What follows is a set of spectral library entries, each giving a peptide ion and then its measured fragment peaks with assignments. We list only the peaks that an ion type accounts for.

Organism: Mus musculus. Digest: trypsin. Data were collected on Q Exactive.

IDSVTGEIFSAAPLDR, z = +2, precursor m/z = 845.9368
(120.081 5) <immonium F>
(159.077 4) <TG internal>
(159.113 12) <SV-CO internal>
(175.119 47) <y1>
(187.108 3) <SV internal>
(201.124 15) <a2>
(203.067 5) <DS internal>
(207.113 4) <FS-CO internal>
(215.139 3) <EI-CO internal>
(229.118 40) <b2>
(235.107 4) <FS internal>
(243.134 3) <EI internal>
(288.120 16) <TGE internal>
(288.156 12) <a3>
(298.140 48) <b3-H2O>
(300.156 4) <GEI internal>
(316.151 42) <b3>
(327.166 4) <SAAP internal>
(397.209 12) <b4-H2O>
(401.203 12) <TGEI internal>
(403.184 4) <DSVT internal>
(483.257 14) <y4-NH3>
(498.256 3) <b5-H2O>
(500.283 68) <y4>
(571.316 27) <y5>
(642.355 31) <y6>
(674.331 3) <a7>
(684.319 5) <b7-H2O>
(702.329 5) <b7>
(729.390 54) <y7>
(876.456 100) <y8>
(989.545 55) <y9>
(1118.578 22) <y10>
(1175.605 64) <y11>
(1276.653 77) <y12>
Estimated confidence: very high

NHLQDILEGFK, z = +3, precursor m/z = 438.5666
(102.055 13) <immonium E>
(110.072 13) <immonium H>
(120.081 100) <immonium F>
(129.102 64) <y1-H2O>
(130.087 35) <y1-NH3>
(147.113 53) <y1>
(235.083 11) <b2-NH3>
(243.133 13) <LE internal>
(252.109 53) <b2>
(351.202 39) <y3>
(365.195 53) <b3>
(462.240 14) <y4-H2O>
(480.244 60) <y4>
(493.251 13) <b4>
(591.250 30) <b5-NH3>
(593.328 72) <y5>
(608.279 93) <b5>
(721.369 15) <b6>
Estimated confidence: very high